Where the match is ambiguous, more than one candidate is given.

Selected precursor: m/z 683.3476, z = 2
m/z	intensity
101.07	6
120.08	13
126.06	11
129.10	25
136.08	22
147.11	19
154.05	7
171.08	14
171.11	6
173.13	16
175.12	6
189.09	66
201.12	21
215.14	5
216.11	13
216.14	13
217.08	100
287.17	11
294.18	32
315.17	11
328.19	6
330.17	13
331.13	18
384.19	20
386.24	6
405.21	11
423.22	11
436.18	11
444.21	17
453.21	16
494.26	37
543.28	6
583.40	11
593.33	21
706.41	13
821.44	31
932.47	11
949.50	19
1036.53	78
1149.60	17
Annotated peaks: y1 at 147.11 | y2 at 294.18 | y3 at 423.22 | y4 at 494.26 | y5 at 593.33 | y6 at 706.41 | y7 at 821.44 | y8 at 949.50 | y9 at 1036.53 | y10 at 1149.60 | b2 at 217.08 | b3 at 330.17 | y1-H2O at 129.10 | y3-H2O at 405.21 | y8-NH3 at 932.47 | a2 at 189.09 | internal VA at 171.11 | internal IS-CO at 173.13 | internal IS at 201.12 | internal DLV at 328.19 | internal SQD at 331.13 | internal ISQD at 444.21 | imm(Q) at 101.07 | imm(F) at 120.08
Possible sequences:
#1 SEISQDLVAEFK: near certain, 99%
Mods: none
Theoretical neutral mass: 1364.6824 Da
Precursor error: -1.3 ppm
Neutral mass: 1364.681 Da
Residues the ladder does not order: S1-E2

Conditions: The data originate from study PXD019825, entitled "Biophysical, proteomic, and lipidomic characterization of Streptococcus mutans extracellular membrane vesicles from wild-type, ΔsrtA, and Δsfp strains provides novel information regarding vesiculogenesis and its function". The sample was prepared from Streptococcus mutans serotype C. Experimental condition: material: cytoplasmic membrane; medium: Terleckyj defined medium; genotype: srtA deletion. The proteins had been digested by trypsin. Data were collected on Q Exactive HF.